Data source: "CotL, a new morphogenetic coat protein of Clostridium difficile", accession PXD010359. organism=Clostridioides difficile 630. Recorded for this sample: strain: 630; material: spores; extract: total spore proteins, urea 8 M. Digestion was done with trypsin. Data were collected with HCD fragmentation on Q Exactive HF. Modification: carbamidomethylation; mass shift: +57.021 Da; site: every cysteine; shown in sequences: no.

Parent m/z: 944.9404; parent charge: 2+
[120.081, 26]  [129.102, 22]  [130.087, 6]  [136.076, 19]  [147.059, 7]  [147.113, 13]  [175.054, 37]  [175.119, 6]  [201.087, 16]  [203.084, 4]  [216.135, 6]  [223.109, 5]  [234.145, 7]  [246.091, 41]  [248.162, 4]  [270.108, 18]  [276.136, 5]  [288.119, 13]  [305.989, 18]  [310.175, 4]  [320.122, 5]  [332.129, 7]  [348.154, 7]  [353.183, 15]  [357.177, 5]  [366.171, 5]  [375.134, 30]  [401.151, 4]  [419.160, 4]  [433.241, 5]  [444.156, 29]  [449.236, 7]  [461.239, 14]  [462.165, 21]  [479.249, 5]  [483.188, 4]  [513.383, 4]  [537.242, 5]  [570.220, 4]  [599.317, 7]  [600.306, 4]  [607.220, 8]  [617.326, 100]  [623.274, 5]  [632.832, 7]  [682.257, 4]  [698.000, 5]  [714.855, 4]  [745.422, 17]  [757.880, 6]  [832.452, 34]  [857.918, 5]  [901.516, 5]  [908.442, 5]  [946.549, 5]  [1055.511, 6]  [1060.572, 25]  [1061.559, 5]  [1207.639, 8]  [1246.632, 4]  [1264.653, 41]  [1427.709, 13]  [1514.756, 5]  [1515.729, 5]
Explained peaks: 147.113 y1, 234.145 y2, 449.236 y4, 617.326 y6, 745.422 y7, 832.452 y8, 1060.572 y10, 1207.639 y11, 1264.653 y12, 632.832 y12^2+, 1427.709 y13, 1514.756 y14, 757.880 y14^2+, 857.918 y16^2+, 175.054 b1, 246.091 b2, 375.134 b3, 462.165 b4, 682.257 b6, 129.102 y1-H2O, 130.087 y1-NH3, 216.135 y2-H2O, 599.317 y6-H2O, 600.306 y6-NH3, 1246.632 y12-H2O, 444.156 b4-H2O, 607.220 b5-H2O, 147.059 a1, 201.087 AE internal, 270.108 AES-H2O internal, 288.119 AES internal, 320.122 GFD internal, 483.188 YGFD internal, 120.081 Imm-F, 136.076 Imm-Y
Shortlist:
  (carb)-MAESYGFDISKPATNSK | 0.90
Mods: carbamylation on the N-terminus; Mass error: -0.5 ppm; Protein match: Formate acetyltransferase (plfB, Q189V5); Position in protein: 225-241; Organism: Clostridioides difficile; Neutral mass: 1887.866 Da; Residues the ladder does not order: D8-I9, P12-A13, T14-N15